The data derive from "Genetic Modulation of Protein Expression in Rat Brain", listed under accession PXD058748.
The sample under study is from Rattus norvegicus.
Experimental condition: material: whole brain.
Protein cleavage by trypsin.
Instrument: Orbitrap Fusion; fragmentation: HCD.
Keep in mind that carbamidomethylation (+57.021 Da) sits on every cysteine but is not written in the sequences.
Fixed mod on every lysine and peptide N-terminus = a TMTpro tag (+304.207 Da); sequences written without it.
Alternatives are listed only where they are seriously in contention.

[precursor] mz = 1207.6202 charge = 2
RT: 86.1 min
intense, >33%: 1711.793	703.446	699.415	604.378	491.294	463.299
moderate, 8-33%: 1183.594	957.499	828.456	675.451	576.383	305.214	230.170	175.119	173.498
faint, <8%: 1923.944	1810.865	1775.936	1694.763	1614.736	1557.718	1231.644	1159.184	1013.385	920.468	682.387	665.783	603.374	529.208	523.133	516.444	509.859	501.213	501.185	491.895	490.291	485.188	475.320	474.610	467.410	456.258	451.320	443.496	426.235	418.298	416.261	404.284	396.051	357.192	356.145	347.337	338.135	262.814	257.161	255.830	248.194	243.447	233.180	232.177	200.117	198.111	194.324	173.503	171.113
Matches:
* WIVPGGGMEPEEEPSVAAVR, 99%
Modifications: only the fixed ones; From protein: Diphosphoinositol polyphosphate phosphohydrolase 1 (Nudt3, Q566C7); Observed mass: 2413.226 Da
Interpreted peaks: y1 at 175.119 | y4 at 416.261 | y7 at 699.415 | y8 at 828.456 | y9 at 957.499 | y11 at 1183.594 | y15 at 1557.718 | y16 at 1614.736 | y17 at 1711.793 | y18 at 1810.865 | y19 at 1923.944 | b1 at 491.294 | b2 at 604.378 | b3 at 703.446 | b9 at 1231.644 | y2-NH3 at 257.161 | y7-NH3 at 682.387 | y17-NH3 at 1694.763 | a1 at 463.299 | a2 at 576.383 | a3 at 675.451 | internal VA at 171.113 | internal EPE-H2O at 338.135 | internal EPE at 356.145 | internal PSVAA at 426.235 | internal EPEE at 485.188 | internal PGGGME at 529.208 | intact tag at 305.214